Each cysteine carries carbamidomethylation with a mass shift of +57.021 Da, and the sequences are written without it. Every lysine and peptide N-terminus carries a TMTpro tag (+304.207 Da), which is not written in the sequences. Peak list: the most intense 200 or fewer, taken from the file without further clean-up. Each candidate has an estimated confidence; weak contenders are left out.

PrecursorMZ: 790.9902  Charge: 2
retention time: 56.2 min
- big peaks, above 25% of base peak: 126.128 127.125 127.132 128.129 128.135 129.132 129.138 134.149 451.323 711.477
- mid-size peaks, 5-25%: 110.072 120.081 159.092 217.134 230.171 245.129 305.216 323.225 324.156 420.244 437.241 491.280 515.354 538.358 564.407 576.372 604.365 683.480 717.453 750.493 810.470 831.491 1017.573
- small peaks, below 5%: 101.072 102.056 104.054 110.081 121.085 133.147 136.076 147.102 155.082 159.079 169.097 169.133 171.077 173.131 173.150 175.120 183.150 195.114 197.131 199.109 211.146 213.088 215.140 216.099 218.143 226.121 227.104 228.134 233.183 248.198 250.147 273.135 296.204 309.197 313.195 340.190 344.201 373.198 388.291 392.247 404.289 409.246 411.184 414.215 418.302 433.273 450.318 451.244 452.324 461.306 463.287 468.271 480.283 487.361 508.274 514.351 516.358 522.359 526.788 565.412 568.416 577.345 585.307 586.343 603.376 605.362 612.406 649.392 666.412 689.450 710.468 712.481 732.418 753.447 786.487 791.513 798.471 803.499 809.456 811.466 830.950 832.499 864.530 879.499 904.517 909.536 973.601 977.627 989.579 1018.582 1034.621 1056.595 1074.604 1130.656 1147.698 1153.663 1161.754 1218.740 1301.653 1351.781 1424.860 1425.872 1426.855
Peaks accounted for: 451.323 = y1, 564.407 = y2, 750.493 = y3, 864.530 = y4, 977.627 = y5, 1161.754 = y7, 420.244 = b1, 491.280 = b2, 604.365 = b3, 717.453 = b4, 831.491 = b5, 1017.573 = b6, 1130.656 = b7, 392.247 = a1, 463.287 = a2, 576.372 = a3, 803.499 = a5, 989.579 = a6, 414.215 = internal-LNW, 159.092 = W immonium, 305.216 = tag ion, 126.128 = reporter ion, 127.125 = reporter ion, 127.132 = reporter ion, 128.129 = reporter ion, 128.135 = reporter ion, 129.132 = reporter ion, 129.138 = reporter ion, 133.147 = reporter ion, 134.149 = reporter ion, 452.324 = y1 13C, 565.412 = y2 13C, 832.499 = b5 13C, 1018.582 = b6 13C
Plausible peptides: {"DALLNWLK": "99%"}
PTMs: only the fixed ones
Error: +4.8 ppm
Explained intensity: 73%
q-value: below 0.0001
Order not fixed by the main ion series: none

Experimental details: Material from Mus musculus was analysed. Experimental condition: material: medial prefrontal cortex. enzyme=trypsin. The measurements were made on Orbitrap Fusion Lumos.